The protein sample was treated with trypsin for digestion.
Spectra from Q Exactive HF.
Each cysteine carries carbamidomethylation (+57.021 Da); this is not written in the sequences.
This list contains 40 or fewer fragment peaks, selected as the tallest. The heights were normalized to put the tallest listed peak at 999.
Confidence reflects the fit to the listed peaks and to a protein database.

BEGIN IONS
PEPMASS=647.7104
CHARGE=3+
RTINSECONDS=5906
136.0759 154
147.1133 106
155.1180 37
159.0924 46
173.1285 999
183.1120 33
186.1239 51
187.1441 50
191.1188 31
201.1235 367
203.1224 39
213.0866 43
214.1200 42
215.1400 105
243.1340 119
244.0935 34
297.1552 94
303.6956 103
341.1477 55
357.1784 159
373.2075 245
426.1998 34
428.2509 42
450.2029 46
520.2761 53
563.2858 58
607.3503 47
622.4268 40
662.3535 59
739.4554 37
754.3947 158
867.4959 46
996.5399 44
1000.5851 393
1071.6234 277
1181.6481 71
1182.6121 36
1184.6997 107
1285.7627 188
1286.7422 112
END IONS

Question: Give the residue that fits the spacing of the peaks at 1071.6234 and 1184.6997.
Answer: The separation is 113.0763, consistent with leucine or isoleucine (L/I) at residue mass 113.0841.

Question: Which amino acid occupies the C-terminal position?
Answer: Lysine, symbol K.

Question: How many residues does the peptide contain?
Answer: 18 residues.

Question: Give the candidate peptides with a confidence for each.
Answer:
- TVLENVTLAPIKVLGMDK 99%

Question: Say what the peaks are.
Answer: 147.11 (y1); 173.13 (a2); 183.11 (b2-18); 186.12 (NV-28 internal); 187.14 (TL-28 internal); 201.12 (b2); 214.12 (NV internal); 215.14 (TL internal); 243.13 (LE internal); 244.09 (EN internal); 357.18 (LEN internal); 428.25 (NVTL internal); 450.20 (y4); 563.29 (y5); 662.35 (y6); 1000.59 (y9); 1071.62 (y10); 1184.70 (y11); 1285.76 (y12)

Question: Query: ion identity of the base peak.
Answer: Ion: a2. m/z: 173.1285. Corresponds to the first 2 residues (TV), charge 1+, minus CO.

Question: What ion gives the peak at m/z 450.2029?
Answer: Ion y4 is the peak at m/z 450.2029: the last 4 residues (GMDK), charge 1+.

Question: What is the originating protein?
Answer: Amino acid ABC transporter ATP-binding protein (IGS65_001115, A0AAX1K3Q1), residues 96 to 113.

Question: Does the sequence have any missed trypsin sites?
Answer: 1 (after K12).